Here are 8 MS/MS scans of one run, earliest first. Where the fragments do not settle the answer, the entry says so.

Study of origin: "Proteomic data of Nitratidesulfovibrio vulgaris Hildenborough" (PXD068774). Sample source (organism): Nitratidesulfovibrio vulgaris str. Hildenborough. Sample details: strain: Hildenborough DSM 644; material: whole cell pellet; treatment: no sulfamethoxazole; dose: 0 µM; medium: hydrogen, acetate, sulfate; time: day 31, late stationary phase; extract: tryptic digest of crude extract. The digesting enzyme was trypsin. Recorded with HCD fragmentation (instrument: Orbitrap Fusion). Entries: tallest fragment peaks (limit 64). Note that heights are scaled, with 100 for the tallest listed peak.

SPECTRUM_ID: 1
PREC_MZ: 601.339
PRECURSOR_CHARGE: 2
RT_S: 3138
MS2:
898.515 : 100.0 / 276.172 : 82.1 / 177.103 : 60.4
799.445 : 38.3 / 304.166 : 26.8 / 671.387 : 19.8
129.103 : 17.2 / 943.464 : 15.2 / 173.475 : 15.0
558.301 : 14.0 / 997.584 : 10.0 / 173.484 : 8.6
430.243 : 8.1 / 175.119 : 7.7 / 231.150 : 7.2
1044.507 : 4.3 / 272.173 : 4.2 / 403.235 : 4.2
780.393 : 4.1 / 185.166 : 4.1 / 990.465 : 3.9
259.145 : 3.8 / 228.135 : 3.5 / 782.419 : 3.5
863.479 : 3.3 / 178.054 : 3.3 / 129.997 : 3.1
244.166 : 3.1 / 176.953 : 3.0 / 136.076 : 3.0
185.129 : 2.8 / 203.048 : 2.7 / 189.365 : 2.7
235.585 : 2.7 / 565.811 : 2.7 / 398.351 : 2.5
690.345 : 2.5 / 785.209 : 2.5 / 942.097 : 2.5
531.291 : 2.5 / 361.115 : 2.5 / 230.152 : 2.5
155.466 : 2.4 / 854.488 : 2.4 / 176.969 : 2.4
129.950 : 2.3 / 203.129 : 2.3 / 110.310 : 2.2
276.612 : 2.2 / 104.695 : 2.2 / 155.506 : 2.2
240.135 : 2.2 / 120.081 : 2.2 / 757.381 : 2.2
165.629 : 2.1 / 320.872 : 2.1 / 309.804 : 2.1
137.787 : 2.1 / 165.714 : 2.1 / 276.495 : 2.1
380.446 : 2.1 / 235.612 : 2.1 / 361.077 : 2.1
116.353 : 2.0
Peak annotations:
175.119 y1 +R
272.173 y2 +P
430.243 y4 +GT
558.301 y5 +Q
671.387 y6 +L
799.445 y7 +Q
898.515 y8 +V
997.584 y9 +V
304.166 b2 +(cam)-FV
403.235 b3 +V
531.291 b4 +Q
782.419 y7-NH3
177.103 a1
276.172 a2
228.135 internal-VQ
120.081 F immonium
Proposed peptide: (cam)-FVVQLQGTPR, 0.85
Backbone bonds with an ion: 8 of 9; Measured neutral mass: 1200.663 Da

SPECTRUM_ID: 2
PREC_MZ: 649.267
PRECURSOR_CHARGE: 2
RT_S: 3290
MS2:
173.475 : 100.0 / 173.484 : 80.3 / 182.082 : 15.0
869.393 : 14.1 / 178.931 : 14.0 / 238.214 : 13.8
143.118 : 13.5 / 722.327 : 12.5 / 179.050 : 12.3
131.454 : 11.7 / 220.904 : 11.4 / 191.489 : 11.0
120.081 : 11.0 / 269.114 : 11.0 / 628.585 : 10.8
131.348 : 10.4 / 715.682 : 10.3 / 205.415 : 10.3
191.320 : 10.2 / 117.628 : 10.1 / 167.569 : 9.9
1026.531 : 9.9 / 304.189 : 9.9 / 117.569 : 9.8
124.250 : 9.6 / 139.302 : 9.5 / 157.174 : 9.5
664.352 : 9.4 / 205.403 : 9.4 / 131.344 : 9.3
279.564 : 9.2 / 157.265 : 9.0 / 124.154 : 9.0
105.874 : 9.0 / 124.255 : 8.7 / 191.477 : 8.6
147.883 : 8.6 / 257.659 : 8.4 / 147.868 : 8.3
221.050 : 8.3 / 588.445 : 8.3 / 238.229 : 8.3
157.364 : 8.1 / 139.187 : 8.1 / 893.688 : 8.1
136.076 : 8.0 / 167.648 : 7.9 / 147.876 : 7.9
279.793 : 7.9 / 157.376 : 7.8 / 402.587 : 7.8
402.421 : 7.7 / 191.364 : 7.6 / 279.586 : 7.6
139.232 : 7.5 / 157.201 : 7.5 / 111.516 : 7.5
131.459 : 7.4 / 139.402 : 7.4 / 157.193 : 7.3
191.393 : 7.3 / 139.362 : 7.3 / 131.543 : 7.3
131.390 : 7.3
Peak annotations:
182.082 y1 +Y
269.114 y2 +S
722.327 b6
869.393 b7 +F
120.081 F immonium
136.076 Y immonium
Proposed peptide: DQNHLNFC(cam)SY, 0.75
Measured neutral mass: 1296.519 Da

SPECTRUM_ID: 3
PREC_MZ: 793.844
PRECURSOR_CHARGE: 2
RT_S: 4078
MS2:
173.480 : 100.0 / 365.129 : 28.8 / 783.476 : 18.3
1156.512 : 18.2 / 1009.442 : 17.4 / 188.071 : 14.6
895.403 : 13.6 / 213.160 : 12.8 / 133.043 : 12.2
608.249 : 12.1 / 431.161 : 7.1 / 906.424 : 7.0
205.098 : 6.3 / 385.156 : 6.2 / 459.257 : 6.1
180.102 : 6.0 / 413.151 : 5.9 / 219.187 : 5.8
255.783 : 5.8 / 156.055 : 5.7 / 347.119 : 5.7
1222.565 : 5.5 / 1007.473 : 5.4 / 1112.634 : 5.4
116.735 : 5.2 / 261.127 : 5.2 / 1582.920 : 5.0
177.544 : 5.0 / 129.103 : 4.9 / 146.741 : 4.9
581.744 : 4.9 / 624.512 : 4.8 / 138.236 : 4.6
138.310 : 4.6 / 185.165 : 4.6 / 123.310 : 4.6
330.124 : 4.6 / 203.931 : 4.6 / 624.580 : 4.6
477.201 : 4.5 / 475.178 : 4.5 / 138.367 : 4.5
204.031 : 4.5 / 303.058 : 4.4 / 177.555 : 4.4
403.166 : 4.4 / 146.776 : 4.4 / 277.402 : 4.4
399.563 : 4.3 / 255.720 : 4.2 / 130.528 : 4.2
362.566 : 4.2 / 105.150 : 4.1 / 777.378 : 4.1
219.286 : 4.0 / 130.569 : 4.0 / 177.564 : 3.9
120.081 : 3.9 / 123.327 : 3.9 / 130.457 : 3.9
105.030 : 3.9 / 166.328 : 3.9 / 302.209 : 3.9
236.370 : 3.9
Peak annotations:
205.098 y1 +W
365.129 y2 +C(cam)
777.378 b7
906.424 b8 +E
1007.473 b9 +T
1222.565 b11 +SQ
347.119 y2-H2O
475.178 y3-H2O
120.081 F immonium
133.043 C(cam) immonium
Proposed peptide: KFDVTDAETSQC(cam)W, 0.90
Backbone bonds with an ion: 5 of 12; Measured neutral mass: 1585.673 Da

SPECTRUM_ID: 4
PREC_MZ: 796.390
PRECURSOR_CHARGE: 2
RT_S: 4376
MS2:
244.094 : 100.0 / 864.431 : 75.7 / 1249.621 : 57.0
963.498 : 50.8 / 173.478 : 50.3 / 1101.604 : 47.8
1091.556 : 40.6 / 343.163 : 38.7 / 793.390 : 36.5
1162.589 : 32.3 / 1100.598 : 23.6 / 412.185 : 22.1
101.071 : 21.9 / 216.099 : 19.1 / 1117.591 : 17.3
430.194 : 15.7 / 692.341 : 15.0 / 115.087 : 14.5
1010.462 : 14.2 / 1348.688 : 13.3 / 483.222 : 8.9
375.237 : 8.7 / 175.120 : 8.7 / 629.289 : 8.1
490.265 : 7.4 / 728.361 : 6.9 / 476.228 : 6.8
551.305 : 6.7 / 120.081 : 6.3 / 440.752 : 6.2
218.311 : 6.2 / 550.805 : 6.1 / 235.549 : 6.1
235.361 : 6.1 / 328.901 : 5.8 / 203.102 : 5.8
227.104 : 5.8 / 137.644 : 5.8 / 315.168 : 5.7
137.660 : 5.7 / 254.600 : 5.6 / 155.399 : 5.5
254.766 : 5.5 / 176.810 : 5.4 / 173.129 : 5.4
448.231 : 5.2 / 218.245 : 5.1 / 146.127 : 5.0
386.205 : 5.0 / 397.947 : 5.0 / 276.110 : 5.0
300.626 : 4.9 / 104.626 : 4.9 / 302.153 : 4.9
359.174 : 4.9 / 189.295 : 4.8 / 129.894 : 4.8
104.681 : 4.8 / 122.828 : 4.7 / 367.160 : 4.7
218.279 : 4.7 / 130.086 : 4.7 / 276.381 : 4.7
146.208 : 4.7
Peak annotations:
175.120 y1 +R
375.237 y3 +SL
490.265 y4 +D
692.341 y6 +AM
793.390 y7 +T
864.431 y8 +A
963.498 y9 +V
1091.556 y10 +Q
1162.589 y11 +A
1249.621 y12 +S
1348.688 y13 +V
244.094 b2 +(cam)-AD
343.163 b3 +V
430.194 b4 +S
629.289 b6 +AQ
728.361 b7 +V
412.185 b4-H2O
483.222 b5-H2O
101.071 a1
216.099 a2
315.168 a3
386.205 internal-VSAQ
Proposed peptide: (cam)-ADVSAQVATAMDSLR, 0.70
Measured neutral mass: 1590.765 Da

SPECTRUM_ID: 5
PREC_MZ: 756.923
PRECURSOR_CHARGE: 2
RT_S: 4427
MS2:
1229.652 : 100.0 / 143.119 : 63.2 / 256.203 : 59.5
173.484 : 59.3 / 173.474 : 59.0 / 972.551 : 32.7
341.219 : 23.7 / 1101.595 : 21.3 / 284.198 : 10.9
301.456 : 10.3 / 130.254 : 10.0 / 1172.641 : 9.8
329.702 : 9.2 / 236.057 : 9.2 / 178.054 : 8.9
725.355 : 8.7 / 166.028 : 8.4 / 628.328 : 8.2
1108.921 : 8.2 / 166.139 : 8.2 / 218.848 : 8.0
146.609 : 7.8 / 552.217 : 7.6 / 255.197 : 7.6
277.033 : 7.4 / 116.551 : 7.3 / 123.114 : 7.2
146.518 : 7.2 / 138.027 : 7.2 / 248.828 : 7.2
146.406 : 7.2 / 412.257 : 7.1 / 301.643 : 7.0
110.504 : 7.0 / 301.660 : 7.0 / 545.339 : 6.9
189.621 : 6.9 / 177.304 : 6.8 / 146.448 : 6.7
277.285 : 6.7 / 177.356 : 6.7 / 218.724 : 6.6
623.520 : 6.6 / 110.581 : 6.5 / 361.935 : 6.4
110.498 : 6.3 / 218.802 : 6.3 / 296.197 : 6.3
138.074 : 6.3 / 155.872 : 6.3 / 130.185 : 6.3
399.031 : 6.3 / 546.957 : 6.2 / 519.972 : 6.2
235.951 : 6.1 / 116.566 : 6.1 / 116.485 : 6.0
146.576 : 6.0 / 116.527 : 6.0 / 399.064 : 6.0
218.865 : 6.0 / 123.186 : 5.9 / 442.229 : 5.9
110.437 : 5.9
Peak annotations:
545.339 y5
972.551 y9
1101.595 y10 +E
1172.641 y11 +A
1229.652 y12 +G
284.198 b2 +(cam)-LI
341.219 b3 +G
412.257 b4 +A
143.119 a1
256.203 a2
Proposed peptide: (cam)-LIGAEGEQLGIISR, 0.35
Measured neutral mass: 1511.831 Da

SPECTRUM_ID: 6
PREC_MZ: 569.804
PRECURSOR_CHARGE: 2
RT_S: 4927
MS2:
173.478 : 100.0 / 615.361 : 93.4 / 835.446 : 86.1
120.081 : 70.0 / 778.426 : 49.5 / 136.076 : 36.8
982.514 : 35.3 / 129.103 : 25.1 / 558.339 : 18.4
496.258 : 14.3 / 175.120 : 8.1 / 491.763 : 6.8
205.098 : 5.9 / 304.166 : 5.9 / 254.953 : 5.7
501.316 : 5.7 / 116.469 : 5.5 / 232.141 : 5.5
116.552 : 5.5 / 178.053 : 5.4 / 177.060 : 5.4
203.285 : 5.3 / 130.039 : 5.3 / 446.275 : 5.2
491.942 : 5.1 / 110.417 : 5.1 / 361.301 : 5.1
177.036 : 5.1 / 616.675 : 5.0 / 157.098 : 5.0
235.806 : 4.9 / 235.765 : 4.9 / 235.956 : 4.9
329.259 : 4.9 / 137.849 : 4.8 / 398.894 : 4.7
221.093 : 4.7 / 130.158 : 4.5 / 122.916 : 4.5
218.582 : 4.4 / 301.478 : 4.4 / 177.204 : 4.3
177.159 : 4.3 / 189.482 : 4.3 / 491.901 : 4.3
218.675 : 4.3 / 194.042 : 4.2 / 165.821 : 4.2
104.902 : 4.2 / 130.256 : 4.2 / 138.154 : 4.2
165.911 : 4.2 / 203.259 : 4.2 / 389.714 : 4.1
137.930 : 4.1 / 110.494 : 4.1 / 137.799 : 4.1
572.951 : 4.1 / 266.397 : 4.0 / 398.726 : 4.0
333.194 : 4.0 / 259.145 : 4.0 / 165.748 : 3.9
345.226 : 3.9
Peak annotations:
175.120 y1 +R
232.141 y2 +G
345.226 y3 +I
501.316 y5 +GV
558.339 y6 +G
615.361 y7 +G
778.426 y8 +Y
389.714 y8^2+
835.446 y9 +G
982.514 y10 +F
491.763 y10^2+
157.098 b2 +GV
304.166 b3 +F
129.103 a2
205.098 internal-FG
221.093 internal-GY
120.081 F immonium
136.076 Y immonium
Proposed peptide: GVFGYGGGVIGR, 0.99
Backbone bonds with an ion: 9 of 11; Measured neutral mass: 1137.593 Da

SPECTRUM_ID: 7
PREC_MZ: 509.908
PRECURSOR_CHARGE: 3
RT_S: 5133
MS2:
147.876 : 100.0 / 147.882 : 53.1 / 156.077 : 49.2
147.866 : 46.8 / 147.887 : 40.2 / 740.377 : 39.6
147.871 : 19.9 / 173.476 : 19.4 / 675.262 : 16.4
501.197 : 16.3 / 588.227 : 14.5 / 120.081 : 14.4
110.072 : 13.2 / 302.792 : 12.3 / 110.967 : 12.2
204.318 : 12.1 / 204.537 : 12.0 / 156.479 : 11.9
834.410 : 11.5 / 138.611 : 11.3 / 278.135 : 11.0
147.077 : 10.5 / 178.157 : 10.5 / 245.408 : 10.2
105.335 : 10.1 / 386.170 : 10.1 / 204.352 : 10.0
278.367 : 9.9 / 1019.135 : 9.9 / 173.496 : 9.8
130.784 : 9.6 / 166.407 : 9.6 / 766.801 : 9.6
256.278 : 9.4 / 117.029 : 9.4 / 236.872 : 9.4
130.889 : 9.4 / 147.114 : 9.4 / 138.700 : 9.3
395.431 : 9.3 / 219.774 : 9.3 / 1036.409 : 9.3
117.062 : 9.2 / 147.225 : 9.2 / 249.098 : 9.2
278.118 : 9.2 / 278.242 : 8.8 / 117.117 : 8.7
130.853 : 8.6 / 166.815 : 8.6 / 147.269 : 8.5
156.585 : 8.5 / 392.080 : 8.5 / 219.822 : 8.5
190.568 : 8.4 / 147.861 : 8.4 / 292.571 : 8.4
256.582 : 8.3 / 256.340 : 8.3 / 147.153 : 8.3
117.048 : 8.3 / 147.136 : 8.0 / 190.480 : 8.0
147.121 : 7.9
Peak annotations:
156.077 y1 +H
386.170 y3 +TE
501.197 y4 +N(deam)
588.227 y5 +S
675.262 y6 +S
740.377 b7
110.072 H immonium
120.081 F immonium
Proposed peptide: VLHDAFGLSSN(deam)TEH, 0.90
Backbone bonds with an ion: 6 of 13; Measured neutral mass: 1526.702 Da

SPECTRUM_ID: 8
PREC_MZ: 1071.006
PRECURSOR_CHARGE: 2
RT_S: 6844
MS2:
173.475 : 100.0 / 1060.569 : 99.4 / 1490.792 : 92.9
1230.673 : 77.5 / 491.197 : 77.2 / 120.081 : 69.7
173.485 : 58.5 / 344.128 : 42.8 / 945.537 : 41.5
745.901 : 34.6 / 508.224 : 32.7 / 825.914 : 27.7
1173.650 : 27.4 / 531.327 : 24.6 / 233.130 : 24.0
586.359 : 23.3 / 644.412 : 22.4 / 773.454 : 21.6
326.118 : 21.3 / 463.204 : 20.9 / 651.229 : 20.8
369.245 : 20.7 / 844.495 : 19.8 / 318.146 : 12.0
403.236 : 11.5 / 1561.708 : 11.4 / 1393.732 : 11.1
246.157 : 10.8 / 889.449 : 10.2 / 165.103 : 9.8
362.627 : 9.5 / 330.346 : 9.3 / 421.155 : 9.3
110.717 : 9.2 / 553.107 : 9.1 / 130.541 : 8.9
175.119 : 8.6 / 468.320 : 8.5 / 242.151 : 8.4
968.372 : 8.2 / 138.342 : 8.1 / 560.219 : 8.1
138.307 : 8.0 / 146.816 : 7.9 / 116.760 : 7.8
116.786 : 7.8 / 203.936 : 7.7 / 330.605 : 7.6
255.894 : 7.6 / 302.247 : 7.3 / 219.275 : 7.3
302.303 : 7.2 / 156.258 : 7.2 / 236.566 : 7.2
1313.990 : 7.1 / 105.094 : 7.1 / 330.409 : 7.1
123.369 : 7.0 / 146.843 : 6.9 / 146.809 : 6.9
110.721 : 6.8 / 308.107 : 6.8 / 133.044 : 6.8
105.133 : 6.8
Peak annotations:
175.119 y1 +R
246.157 y2 +A
531.327 y5 +TAI
644.412 y6 +I
773.454 y7 +E
844.495 y8 +A
945.537 y9 +T
1060.569 y10 +D
1173.650 y11 +I
1230.673 y12 +G
1393.732 y13 +Y
1490.792 y14 +P
745.901 y14^2+
825.914 y15^2+ +C(cam)
344.128 b3 +C(pyrocam)SL
491.197 b4 +F
651.229 b5 +C(cam)
968.372 b8 +PYG
326.118 b3-H2O
463.204 a4
308.107 internal-FC(cam)
318.146 internal-PYG
421.155 internal-C(cam)PY
508.224 internal-SLFC(cam)
120.081 F immonium
133.044 C(cam) immonium
Proposed peptide: C(pyrocam)SLFC(cam)PYGIDTAEITAIAR, 0.70
Measured neutral mass: 2139.997 Da